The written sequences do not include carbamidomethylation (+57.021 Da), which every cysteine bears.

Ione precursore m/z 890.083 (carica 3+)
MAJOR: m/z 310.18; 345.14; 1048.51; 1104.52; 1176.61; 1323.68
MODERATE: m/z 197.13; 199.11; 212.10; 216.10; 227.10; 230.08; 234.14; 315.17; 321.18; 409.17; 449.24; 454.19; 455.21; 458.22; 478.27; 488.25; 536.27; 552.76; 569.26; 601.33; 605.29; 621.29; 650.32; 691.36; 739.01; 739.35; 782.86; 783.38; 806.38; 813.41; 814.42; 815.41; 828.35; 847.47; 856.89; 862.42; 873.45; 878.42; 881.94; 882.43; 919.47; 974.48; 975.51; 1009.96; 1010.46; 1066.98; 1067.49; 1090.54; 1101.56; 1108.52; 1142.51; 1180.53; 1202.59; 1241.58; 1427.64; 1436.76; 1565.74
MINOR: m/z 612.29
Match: (pyro)-QIDNPNYKGEWVHPEIDNPEYK - 0.90
Monoisotopic mass: 2667.2241 Da; Explained intensity: 39%; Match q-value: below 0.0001; From protein: Calreticulin (NEMVEDRAFT_v1g61368, A7RK57); Organism: Nematostella vectensis; Observed mass: 2667.227 Da; Residues whose order the peaks leave open: Q1-N4, P5-Y7, G9-E10, W11-V12, P14-E15, I16-D17, P19-E20, Y21-K22
What each peak is: 197.13 (a2), 310.18 (y2), 315.17 (int. KGE), 454.19 (b4), 455.21 (int. PEID), 536.27 (y4), 552.76 (y9^2), 569.26 (int. PEIDN), 612.29 (y10-18^2), 621.29 (y10^2), 650.32 (y5), 782.86 (b13^2), 828.35 (b7), 856.89 (y14^2), 878.42 (y7), 1009.96 (b17^2), 1010.46 (b17^2 iso1), 1066.98 (b18^2), 1067.49 (b18^2 iso1), 1104.52 (y9), 1142.51 (b10), 1241.58 (y10), 1427.64 (b12)

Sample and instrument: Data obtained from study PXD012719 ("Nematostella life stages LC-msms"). In terms of species, the sample is from Nematostella vectensis. The enzyme used for digestion was trypsin. Setup: Q Exactive, HCD.